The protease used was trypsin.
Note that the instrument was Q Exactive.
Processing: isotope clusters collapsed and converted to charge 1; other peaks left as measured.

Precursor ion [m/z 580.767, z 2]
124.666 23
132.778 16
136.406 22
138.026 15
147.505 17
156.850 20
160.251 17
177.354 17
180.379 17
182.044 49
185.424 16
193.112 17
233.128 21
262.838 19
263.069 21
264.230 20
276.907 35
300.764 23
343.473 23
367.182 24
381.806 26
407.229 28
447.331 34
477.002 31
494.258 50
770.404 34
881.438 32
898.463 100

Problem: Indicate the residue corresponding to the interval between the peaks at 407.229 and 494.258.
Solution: Peak-to-peak difference 87.029; matches serine (S), residue mass 87.032.

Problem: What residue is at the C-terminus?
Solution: Lysine, K.

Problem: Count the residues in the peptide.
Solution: 9 residues long.

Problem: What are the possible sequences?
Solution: DM[+15.9949]QYISPYK [confident, 99%]

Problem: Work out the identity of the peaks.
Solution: y3 407.229, y4 494.258, y6 770.404, y7 898.463, b2 263.069, y7-NH3 881.438

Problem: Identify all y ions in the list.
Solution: y3, y4, y6 and y7.